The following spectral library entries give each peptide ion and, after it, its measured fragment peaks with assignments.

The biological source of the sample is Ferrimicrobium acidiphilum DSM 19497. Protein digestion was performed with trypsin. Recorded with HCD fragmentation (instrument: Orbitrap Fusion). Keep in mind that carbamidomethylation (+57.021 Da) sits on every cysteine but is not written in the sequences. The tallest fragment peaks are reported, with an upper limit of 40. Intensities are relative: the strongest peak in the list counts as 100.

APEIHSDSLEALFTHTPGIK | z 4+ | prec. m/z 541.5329
(158.0811, 6),
(169.0969, 7) [b2+],
(173.3933, 100),
(208.0332, 7),
(227.1038, 11),
(244.7160, 7),
(347.3835, 7),
(383.6706, 10),
(414.2716, 12) [y4+],
(451.2503, 9),
(504.7358, 15),
(515.3204, 12) [y5+],
(519.2719, 26),
(519.5231, 34),
(519.7736, 26),
(523.7744, 72) [y19++++],
(524.0253, 97) [y19++++ M+1],
(537.2830, 9) [prec-NH3++++],
(543.3158, 11),
(584.9619, 9) [y16+++],
(585.3055, 11),
(598.8281, 14) [y11-NH3++],
(607.3364, 14) [y11++],
(622.6705, 10) [y17+++],
(652.3820, 9) [y6+],
(659.6755, 12),
(665.6823, 16) [y18+++],
(666.0139, 34) [y18+++ M+1],
(692.0278, 11),
(698.0316, 50) [y19+++],
(753.4243, 22) [y7+],
(808.4239, 16) [y15++],
(877.4540, 11),
(900.4916, 26) [y8+],
(907.9568, 11),
(917.9545, 10),
(1213.6637, 9) [y11+]
Certainty: 0.99

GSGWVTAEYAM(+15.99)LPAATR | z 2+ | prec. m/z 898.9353
(152.8245, 13),
(173.4028, 54),
(210.0291, 14),
(223.6894, 14),
(237.9775, 17),
(311.4365, 23),
(325.1885, 19),
(487.2339, 25) [b5+],
(515.2888, 20) [y5+],
(657.0777, 18),
(722.8323, 18),
(775.4181, 21) [y7+],
(846.4512, 33) [y8+],
(1009.5080, 48) [y9+],
(1138.5590, 39) [y10+],
(1209.5959, 36) [y11+],
(1310.6486, 100) [y12+],
(1311.6244, 47),
(1345.6688, 22),
(1409.7144, 34) [y13+]
Certainty: 0.99

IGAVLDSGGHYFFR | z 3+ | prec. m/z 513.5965
(143.1178, 20) [a2+],
(171.1127, 35) [b2+],
(173.3830, 21),
(175.1184, 9) [y1+],
(185.1649, 9),
(228.1347, 26) [internal-GAV],
(240.1368, 5),
(242.1508, 31) [b3+],
(313.2242, 14) [a4+],
(322.1895, 7) [y2+],
(341.2180, 9) [b4+],
(345.2242, 7),
(385.1982, 9) [y5++],
(411.2730, 6),
(442.2199, 12) [y7++],
(446.2732, 16),
(469.2595, 13) [y3+],
(485.7323, 47) [y8++],
(543.2467, 47) [y9++],
(557.3105, 7),
(575.3187, 28),
(591.2763, 7) [y10-NH3++],
(599.7887, 100) [y10++],
(632.3222, 23) [y4+],
(649.3235, 37) [y11++],
(653.8966, 6),
(654.3992, 8),
(682.4106, 14),
(684.8432, 20) [y12++],
(685.3414, 25) [y12++ M+1],
(704.3406, 6) [y13-H2O++],
(704.8479, 9) [y13-NH3++],
(713.3528, 88) [y13++],
(769.3784, 10) [y5+],
(826.4052, 9) [y6+],
(883.4270, 24) [y7+],
(970.4550, 53) [y8+],
(1050.1108, 6),
(1085.4845, 68) [y9+],
(1198.5695, 30) [y10+]
Certainty: 0.99

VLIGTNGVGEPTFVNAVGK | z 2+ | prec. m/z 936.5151
(158.0807, 8),
(173.4033, 53),
(213.1597, 21) [b2+],
(303.2014, 12) [y3+],
(374.2364, 12) [y4+],
(488.1805, 13),
(488.2845, 15) [y5+],
(537.9460, 10),
(821.9262, 20) [y17-NH3++],
(830.4544, 18) [y17++],
(830.9374, 23),
(927.9946, 17) [prec-NH3++],
(932.5233, 100) [y9+],
(1074.5558, 28),
(1118.5883, 87) [y11+],
(1131.5480, 14),
(1134.7039, 14),
(1145.5851, 31),
(1202.5957, 17),
(1217.6560, 20) [y12+],
(1258.6803, 23),
(1273.6245, 16),
(1274.6707, 32) [y13+],
(1293.7676, 12),
(1363.0286, 14),
(1388.7156, 14) [y14+],
(1389.7112, 26),
(1546.7809, 16) [y16+],
(1547.7974, 27) [y16+ M+1]
Certainty: 0.99